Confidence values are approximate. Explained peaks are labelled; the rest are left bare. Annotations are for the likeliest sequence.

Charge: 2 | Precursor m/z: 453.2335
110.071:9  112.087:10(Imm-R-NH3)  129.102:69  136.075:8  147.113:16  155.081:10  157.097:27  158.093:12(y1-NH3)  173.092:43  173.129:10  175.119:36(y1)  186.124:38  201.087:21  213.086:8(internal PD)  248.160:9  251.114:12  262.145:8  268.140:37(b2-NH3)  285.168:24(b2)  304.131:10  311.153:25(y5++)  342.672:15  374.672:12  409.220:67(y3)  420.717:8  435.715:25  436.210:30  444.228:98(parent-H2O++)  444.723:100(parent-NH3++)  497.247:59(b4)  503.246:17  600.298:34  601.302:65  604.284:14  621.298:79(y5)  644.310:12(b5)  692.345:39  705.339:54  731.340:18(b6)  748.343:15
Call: QRPDFSR 90%
Modifications: none; Molecular formula: C38H60N14O12; Calculated mass: 904.4515 Da; Share of listed intensity explained: 49%; Measured neutral mass: 904.452 Da; Order not shown by the fragments: Q1-R2, P3-D4

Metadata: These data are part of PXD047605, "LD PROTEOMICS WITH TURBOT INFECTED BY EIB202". In terms of species, the sample is from Scophthalmus maximus. Recorded for this sample: material: liver lipid droplets; time: 48 hours post-injection; treatment: PBS injection (control). Protease: trypsin. Peptides were fragmented with HCD and the spectra were recorded on Q Exactive HF.